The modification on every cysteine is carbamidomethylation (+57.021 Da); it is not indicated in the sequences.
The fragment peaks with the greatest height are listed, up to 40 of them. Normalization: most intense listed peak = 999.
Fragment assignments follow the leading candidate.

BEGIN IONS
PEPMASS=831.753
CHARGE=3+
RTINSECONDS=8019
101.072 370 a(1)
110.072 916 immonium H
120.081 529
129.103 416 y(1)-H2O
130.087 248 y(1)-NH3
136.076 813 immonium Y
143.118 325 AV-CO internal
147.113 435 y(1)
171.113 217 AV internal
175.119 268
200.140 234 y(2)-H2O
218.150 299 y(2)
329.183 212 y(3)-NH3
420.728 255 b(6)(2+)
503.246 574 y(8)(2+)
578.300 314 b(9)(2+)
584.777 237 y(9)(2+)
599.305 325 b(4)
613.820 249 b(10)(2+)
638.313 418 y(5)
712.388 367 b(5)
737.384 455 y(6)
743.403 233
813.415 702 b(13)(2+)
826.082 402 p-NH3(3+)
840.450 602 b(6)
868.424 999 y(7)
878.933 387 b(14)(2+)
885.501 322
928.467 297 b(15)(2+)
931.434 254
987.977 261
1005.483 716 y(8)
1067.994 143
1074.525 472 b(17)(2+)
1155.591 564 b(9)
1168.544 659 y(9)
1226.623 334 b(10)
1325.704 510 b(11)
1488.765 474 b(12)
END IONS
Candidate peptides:
1. QRQWIQISDAVYHMVYEQAK (99%)
Mods: none | Calculated mass: 2492.2271 Da | Share of listed intensity explained: 88% | Neutral mass: 2492.237 Da | Stretches of unproven order: Q1-W4, I7-D9, Y16-E17

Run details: Species sampled: Homo sapiens. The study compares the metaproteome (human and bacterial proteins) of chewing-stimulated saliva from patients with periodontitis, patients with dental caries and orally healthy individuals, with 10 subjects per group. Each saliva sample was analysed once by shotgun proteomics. Sample details: material: stimulated saliva; extract: LysC and trypsin digest; method: nano-LC C18 reversed phase, Q Exactive HF, top12 DDA HCD. The digesting enzyme was trypsin. Fragment ions were generated by HCD.